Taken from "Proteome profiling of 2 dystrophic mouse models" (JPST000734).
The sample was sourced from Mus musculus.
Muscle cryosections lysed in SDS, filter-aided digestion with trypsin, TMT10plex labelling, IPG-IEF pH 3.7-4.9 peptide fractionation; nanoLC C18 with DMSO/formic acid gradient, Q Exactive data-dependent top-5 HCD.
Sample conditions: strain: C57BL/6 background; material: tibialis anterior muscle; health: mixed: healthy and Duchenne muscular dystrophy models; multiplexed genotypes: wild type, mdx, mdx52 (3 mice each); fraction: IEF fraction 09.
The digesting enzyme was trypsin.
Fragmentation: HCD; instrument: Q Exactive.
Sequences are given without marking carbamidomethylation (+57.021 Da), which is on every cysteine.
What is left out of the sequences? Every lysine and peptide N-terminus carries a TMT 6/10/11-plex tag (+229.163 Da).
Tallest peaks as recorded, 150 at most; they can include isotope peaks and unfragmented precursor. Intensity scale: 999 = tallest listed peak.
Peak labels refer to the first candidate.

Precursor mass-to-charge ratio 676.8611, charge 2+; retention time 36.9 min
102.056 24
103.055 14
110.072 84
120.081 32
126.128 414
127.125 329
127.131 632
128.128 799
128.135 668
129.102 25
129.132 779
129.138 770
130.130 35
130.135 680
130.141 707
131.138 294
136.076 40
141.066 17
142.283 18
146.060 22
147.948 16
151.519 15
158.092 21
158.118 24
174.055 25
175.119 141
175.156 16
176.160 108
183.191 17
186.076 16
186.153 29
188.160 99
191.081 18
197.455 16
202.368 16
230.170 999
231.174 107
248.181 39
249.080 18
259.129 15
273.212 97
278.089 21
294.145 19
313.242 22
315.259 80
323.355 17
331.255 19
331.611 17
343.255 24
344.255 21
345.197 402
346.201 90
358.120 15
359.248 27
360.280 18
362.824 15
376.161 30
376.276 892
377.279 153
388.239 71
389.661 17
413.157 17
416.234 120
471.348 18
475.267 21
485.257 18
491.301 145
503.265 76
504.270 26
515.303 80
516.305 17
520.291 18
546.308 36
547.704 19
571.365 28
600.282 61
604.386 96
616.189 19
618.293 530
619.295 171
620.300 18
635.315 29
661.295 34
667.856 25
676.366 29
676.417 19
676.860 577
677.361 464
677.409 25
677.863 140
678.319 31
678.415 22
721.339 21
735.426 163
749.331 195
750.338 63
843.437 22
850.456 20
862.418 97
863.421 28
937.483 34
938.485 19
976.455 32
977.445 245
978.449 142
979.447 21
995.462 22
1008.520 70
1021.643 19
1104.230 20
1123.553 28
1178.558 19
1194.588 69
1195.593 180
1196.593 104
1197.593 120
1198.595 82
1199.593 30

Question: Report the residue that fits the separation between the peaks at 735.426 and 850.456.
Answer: Between the peaks lies a gap of 115.030, matching aspartate (D), for which the residue mass is 115.027.

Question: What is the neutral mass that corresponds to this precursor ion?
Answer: Computed: 1351.708 Da. Method: (m/z − 1.00728) × 2.

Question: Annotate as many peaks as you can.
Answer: 376.276 is y1 | 491.301 is y2 | 604.386 is y3 | 735.426 is y4 | 850.456 is y5 | 937.483 is y6 | 1008.520 is y7 | 345.197 is b1 | 416.234 is b2 | 503.265 is b3 | 618.293 is b4 | 749.331 is b5 | 862.418 is b6 | 977.445 is b7 | 359.248 is y1-NH3 | 485.257 is b3-H2O | 600.282 is b4-H2O | 388.239 is a2 | 475.267 is a3 | 721.339 is a5 | 667.856 is precursor-H2O^2 | 676.860 is precursor^2 | 230.170 is intact tag | 126.128 is reporter | 127.125 is reporter | 127.131 is reporter | 128.128 is reporter | 128.135 is reporter | 129.132 is reporter | 129.138 is reporter | 130.130 is reporter | 130.135 is reporter | 130.141 is reporter | 131.138 is reporter | 231.174 is intact tag iso1 | 346.201 is b1 iso1 | 377.279 is y1 iso1 | 504.270 is b3 iso1 | 619.295 is b4 iso1 | 620.300 is b4 iso2 | 677.361 is precursor^2 iso1 | 677.863 is precursor^2 iso2 | 750.338 is b5 iso1 | 863.421 is b6 iso1 | 938.485 is y6 iso1 | 978.449 is b7 iso1 | 979.447 is b7 iso2

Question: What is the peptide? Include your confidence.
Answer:
  N[+0.9840]ASDMIDK [0.99]